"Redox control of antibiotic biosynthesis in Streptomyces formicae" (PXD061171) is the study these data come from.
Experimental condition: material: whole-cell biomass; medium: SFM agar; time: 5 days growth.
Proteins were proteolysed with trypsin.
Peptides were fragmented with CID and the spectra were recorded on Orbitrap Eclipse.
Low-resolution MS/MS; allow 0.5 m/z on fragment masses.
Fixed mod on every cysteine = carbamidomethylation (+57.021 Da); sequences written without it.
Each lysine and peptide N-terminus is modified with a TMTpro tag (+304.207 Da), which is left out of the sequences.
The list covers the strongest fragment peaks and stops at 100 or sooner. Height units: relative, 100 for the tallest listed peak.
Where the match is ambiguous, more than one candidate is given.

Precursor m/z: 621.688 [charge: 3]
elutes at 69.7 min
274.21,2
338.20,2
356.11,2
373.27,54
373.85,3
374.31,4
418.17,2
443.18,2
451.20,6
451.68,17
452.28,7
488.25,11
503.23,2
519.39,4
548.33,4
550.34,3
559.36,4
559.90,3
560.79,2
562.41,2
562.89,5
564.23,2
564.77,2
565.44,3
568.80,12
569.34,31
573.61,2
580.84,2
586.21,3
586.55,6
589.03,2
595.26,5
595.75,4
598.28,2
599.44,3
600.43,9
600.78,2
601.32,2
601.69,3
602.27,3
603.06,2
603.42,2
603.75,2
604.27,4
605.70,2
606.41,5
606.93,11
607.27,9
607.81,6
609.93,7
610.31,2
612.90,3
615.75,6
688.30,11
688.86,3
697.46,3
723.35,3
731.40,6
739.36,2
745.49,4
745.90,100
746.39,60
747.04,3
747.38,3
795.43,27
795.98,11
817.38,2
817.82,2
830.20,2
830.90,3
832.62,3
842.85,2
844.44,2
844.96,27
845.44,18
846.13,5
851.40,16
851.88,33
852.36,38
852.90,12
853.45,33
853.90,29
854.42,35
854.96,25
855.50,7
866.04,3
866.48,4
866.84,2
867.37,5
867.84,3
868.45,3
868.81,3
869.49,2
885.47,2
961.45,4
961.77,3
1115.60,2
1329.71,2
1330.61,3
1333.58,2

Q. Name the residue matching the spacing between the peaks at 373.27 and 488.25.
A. Gap: 114.98 | Match: aspartate (D) | Residue mass: 115.03

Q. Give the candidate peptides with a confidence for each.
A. LTVLTEREEDVVR, very high, 99%

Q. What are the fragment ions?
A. 373.27 y3 | 373.85 y6^2+ | 418.17 b1 | 451.68 y7^2+ | 488.25 y4 | 519.39 b2 | 559.36 b7^2+ | 600.43 b3-H2O or y5-NH3 | 688.30 b9^2+ | 723.35 y12^2+ | 731.40 b4 | 745.90 b10^2+ | 746.39 y6 | 795.43 b11^2+ | 832.62 b5 | 844.96 b12^2+ | 961.45 b6

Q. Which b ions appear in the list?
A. b1, b2, b4, b5, b6, b7, b9, b10, b11 and b12.

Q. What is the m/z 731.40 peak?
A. The ion at m/z 731.40 is b4, corresponding to the first 4 residues (LTVL), charge 1+.

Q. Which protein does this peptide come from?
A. Regulatory protein, LuxR:Response regulator receiver (KY5_0642c, A0A291Q1P5), residues 152 to 164.

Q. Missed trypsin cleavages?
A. Yes, 1; the enzyme did not cut after R7.